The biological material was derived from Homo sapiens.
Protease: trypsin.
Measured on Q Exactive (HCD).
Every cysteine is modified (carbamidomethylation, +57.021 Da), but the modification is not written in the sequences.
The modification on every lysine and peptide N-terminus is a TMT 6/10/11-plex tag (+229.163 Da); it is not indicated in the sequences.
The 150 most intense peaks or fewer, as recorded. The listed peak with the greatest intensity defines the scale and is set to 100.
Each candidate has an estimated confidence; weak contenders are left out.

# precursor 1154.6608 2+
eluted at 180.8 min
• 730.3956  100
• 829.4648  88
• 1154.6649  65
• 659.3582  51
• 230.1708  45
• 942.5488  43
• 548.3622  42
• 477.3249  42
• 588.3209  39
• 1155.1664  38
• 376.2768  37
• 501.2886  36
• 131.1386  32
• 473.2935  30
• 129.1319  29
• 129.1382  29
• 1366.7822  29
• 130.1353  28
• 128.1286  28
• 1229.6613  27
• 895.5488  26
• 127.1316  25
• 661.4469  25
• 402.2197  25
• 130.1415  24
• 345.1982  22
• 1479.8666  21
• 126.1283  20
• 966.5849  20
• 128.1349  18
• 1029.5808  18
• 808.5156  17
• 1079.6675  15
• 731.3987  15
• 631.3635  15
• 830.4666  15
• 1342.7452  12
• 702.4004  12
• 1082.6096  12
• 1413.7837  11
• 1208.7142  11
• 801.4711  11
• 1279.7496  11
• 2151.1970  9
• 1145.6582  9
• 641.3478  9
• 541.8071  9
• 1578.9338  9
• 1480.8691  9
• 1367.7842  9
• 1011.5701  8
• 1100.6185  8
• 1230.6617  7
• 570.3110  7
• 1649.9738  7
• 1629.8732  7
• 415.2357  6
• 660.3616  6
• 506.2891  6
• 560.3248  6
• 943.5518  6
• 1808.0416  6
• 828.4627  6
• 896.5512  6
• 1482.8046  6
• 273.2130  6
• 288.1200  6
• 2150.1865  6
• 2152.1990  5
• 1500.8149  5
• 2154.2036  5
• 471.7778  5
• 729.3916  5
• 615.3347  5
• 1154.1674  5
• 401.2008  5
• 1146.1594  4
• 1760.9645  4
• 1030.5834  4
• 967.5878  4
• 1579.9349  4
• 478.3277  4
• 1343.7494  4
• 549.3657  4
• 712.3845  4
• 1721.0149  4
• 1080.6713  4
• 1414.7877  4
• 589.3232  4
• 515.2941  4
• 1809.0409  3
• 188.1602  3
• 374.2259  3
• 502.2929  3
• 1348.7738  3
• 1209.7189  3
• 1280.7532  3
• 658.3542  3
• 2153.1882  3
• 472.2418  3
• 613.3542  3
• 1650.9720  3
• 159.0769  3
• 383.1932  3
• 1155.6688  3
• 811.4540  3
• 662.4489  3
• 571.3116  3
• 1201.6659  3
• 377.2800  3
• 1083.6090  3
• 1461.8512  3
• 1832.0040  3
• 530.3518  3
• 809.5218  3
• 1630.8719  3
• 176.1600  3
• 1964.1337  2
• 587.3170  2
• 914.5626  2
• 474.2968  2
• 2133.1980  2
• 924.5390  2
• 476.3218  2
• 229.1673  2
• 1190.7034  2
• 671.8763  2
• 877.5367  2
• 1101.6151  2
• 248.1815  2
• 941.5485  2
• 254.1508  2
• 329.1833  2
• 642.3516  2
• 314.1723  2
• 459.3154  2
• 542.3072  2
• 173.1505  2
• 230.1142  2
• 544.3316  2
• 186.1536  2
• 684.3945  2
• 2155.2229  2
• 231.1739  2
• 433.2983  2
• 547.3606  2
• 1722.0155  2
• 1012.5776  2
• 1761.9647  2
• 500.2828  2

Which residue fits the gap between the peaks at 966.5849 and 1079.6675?
The spacing comes out at 113.0826. That corresponds to leucine or isoleucine (L/I), residue mass 113.0841.

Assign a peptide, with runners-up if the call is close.
DGVSAAVISAELASFLATK, firm, 99%

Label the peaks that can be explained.
126.1283 tag reporter
127.1316 tag reporter
128.1286 tag reporter
128.1349 tag reporter
129.1319 tag reporter
129.1382 tag reporter
130.1353 tag reporter
130.1415 tag reporter
131.1386 tag reporter
159.0769 internal SA
230.1142 internal SAA
230.1708 cleaved tag
231.1739 cleaved tag isotope
288.1200 internal SAE
314.1723 internal AEL
329.1833 internal VSAA
345.1982 b1
374.2259 a2
376.2768 y1
377.2800 y1 isotope
402.2197 b2
459.3154 y2-H2O
473.2935 a3
474.2968 a3 isotope
477.3249 y2
478.3277 y2 isotope
501.2886 b3
502.2929 b3 isotope
530.3518 y3-H2O
548.3622 y3
549.3657 y3 isotope
560.3248 a4
570.3110 b4-H2O
571.3116 b4-H2O isotope
588.3209 b4
589.3232 b4 isotope
631.3635 a5
641.3478 b5-H2O
642.3516 b5-H2O isotope
659.3582 b5
660.3616 b5 isotope
661.4469 y4
662.4489 y4 isotope
702.4004 a6
712.3845 b6-H2O
730.3956 b6
731.3987 b6 isotope
801.4711 a7
808.5156 y5
809.5218 y5 isotope
811.4540 b7-H2O
829.4648 b7
830.4666 b7 isotope
877.5367 y6-H2O
895.5488 y6
896.5512 y6 isotope
924.5390 b8-H2O
942.5488 b8
943.5518 b8 isotope
966.5849 y7
967.5878 y7 isotope
1011.5701 b9-H2O
1012.5776 b9-H2O isotope
1029.5808 b9
1030.5834 b9 isotope
1079.6675 y8
1080.6713 y8 isotope
1082.6096 b10-H2O
1083.6090 b10-H2O isotope
1100.6185 b10
1101.6151 b10 isotope
1145.6582 precursor-H2O++
1146.1594 precursor-H2O++ isotope
1154.6649 precursor++
1155.1664 precursor++ isotope
1155.6688 precursor++ 2nd isotope
1190.7034 y9-H2O
1201.6659 a11
1208.7142 y9
1209.7189 y9 isotope
1229.6613 b11
1230.6617 b11 isotope
1279.7496 y10
1280.7532 y10 isotope
1342.7452 b12
1343.7494 b12 isotope
1348.7738 y11-H2O
1366.7822 y11
1367.7842 y11 isotope
1413.7837 b13
1414.7877 b13 isotope
1461.8512 y12-H2O
1479.8666 y12
1480.8691 y12 isotope
1482.8046 b14-H2O
1500.8149 b14
1578.9338 y13
1579.9349 y13 isotope
1629.8732 b15-H2O
1630.8719 b15-H2O isotope
1649.9738 y14
1650.9720 y14 isotope
1721.0149 y15
1722.0155 y15 isotope
1760.9645 b16
1761.9647 b16 isotope
1808.0416 y16
1809.0409 y16 isotope
1832.0040 b17
1964.1337 y18

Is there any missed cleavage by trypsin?
Zero.

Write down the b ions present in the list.
b1, b2, b3, b4, b5, b6, b7, b8, b9, b10, b11, b12, b13, b14, b16 and b17.

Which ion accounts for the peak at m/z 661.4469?
The ion y4 gives the peak at m/z 661.4469; it corresponds to the last 4 residues (LATK), charge 1+.

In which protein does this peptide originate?
Phosphopentomutase (PGM2, Q96G03), residues 439 to 457.